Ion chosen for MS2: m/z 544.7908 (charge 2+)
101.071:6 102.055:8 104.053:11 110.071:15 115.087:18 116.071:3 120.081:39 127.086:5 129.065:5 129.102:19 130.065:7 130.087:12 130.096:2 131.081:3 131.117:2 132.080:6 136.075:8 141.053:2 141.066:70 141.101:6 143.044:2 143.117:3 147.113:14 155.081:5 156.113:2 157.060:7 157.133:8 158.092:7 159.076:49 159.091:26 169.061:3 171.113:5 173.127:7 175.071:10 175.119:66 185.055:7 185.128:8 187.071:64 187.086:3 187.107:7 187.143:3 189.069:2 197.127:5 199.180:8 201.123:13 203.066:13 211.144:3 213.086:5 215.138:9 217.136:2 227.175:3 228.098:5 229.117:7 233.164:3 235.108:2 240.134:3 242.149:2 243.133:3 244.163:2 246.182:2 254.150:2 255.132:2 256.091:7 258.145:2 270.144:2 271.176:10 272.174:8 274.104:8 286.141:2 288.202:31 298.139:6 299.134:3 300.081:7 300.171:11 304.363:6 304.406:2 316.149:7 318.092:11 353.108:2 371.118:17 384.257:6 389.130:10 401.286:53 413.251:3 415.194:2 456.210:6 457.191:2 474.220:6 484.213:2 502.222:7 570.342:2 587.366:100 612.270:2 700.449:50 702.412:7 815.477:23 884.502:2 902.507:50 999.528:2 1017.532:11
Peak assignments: 175.119 y1 +R, 288.202 y2 +L, 401.286 y3 +L, 587.366 y4 +W, 700.449 y5 +L, 815.477 y6 +D, 902.507 y7 +S, 1017.532 y8 +D, 187.071 b2 +AD, 274.104 b3 +S, 389.130 b4 +D, 158.092 y1-NH3, 271.176 y2-NH3, 384.257 y3-NH3, 570.342 y4-NH3, 884.502 y7-H2O, 999.528 y8-H2O, 169.061 b2-H2O, 256.091 b3-H2O, 371.118 b4-H2O, 159.076 a2, 175.071 internal DS-CO, 185.055 internal DS-H2O, 199.180 internal LL-CO, 201.123 internal DL-CO, 203.066 internal DS, 227.175 internal LL, 229.117 internal DL, 272.174 internal LW-CO, 298.139 internal SDL-H2O, 300.081 internal DSD-H2O, 300.171 internal LW, 316.149 internal SDL, 318.092 internal DSD, 413.251 internal LWL, 415.194 internal DLW, 159.091 imm W
First choice: ADSDLWLLR
How sure: 99%
Next best: none found
PTMs: none | Elemental formula: C49H77N13O15 | Precursor error: +0.8 ppm | Explained intensity: 63% | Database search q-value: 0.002 | From protein: Cytochrome c domain-containing protein (PCOR1329_LOCUS84822, A0ABN9YD43) | Location: 311-319

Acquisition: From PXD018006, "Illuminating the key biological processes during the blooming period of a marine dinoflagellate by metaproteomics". Source organism: Prorocentrum donghaiense. Proteolytic enzyme: trypsin. Fragment spectra were generated by HCD and measured on Q Exactive HF.